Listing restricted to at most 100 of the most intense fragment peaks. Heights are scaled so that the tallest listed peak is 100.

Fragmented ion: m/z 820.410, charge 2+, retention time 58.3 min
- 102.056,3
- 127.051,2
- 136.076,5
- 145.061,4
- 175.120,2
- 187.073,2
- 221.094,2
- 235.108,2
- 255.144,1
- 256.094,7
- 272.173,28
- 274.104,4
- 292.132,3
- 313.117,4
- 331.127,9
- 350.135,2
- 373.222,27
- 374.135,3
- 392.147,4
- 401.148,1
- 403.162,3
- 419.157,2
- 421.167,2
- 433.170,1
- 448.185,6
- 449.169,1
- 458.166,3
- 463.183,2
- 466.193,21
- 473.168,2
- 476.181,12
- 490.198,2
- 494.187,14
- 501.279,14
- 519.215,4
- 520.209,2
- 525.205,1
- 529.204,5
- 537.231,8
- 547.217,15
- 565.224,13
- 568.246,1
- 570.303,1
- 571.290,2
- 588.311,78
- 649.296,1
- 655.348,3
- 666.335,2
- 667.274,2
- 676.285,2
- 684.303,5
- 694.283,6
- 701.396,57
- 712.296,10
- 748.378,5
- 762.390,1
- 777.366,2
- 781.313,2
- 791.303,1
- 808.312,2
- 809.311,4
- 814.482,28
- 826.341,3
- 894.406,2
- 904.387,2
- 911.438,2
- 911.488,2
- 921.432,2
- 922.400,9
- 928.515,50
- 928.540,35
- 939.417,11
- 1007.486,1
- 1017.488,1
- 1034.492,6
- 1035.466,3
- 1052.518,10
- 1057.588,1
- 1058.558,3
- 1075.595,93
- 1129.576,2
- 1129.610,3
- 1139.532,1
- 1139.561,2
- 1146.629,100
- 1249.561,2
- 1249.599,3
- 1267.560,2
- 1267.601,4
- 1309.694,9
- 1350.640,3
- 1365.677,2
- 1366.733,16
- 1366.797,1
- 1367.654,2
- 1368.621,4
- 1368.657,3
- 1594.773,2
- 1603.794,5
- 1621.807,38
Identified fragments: 175.120 (y1 +R), 272.173 (y2 +P), 373.222 (y3 +T), 501.279 (y4 +Q), 588.311 (y5 +S), 701.396 (y6 +L), 814.482 (y7 +L), 928.515 (y8 +N), 1075.595 (y9 +F), 1146.629 (y10 +A), 1309.694 (y11 +Y), 655.348 (y11^2), 1366.733 (y12 +G), 748.378 (y13^2 +E), 145.061 (b2 +GS), 274.104 (b3 +E), 331.127 (b4 +G), 494.187 (b5 +Y), 565.224 (b6 +A), 712.296 (b7 +F), 826.341 (b8 +N), 939.417 (b9 +L), 1052.518 (b10 +L), 1139.532 (b11 +S), 1267.601 (b12 +Q), 1368.657 (b13 +T), 255.144 (y2-NH3), 570.303 (y5-H2O), 571.290 (y5-NH3), 911.488 (y8-NH3), 1057.588 (y9-H2O), 1058.558 (y9-NH3), 1129.610 (y10-NH3), 127.051 (b2-H2O), 256.094 (b3-H2O), 313.117 (b4-H2O), 476.181 (b5-H2O), 547.217 (b6-H2O), 694.283 (b7-H2O), 809.311 (b8-NH3), 922.400 (b9-NH3), 1034.492 (b10-H2O), 1035.466 (b10-NH3), 1249.599 (b12-H2O), 1350.640 (b13-H2O), 466.193 (a5), 537.231 (a6), 684.303 (a7), 187.073 (internal-EG), 221.094 (internal-GY), 235.108 (internal-YA), 292.132 (internal-GYA), 350.135 (internal-EGY), 102.056 (immonium E), 136.076 (immonium Y)
Candidate peptides: {"GSEGYAFNLLSQTPR": "high"}
Modifications: none
Explained intensity: 81%
Backbone bonds with an ion: 13 of 14
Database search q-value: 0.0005
Observed mass: 1638.805 Da

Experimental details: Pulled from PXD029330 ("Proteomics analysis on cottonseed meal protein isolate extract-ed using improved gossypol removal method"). The sample material stems from Gossypium hirsutum. Recorded for this sample: material: cottonseed meal protein isolate; treatment: gossypol removal (phosphoric acid in ethanol). The proteins underwent trypsin digestion. What were the spectra measured on? TripleTOF 6600.